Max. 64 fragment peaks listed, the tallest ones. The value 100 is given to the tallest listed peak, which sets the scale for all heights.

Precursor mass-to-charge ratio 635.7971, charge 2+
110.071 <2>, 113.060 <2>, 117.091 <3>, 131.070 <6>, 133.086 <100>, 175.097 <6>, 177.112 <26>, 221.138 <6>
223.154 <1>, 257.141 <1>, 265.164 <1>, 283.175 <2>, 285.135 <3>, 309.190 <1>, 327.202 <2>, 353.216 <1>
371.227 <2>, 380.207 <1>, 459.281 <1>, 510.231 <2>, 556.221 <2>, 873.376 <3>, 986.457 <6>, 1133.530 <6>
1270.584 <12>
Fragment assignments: 510.23 y4+, 873.38 y7+, 986.46 y8+, 1133.53 y9+, 285.14 b2+, 380.21 b3-H2O+, 257.14 a2+, 1270.58 parent+, 110.07 imm H
Suggested sequence: HFITFDGDRY
Assignment confidence: 0.90
Lower-ranked matches: none found
Mods: none
Molecular formula: C59H79N15O17
Theoretical neutral mass: 1269.5778 Da
Cleavages seen: 4 of 9
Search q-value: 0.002
Protein match: Mucin-5B (MUC5B, Q9HC84)
Position in protein: 902-911
Organism: Homo sapiens

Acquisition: Origin (species): Homo sapiens. The sample: material: primary tumor tissue (colon); clinical group: mucinous adenocarcinoma; extract: HLA class I peptides (W6/32 immunoprecipitation). Digestion enzyme: none used. Recorded on Orbitrap Ascend.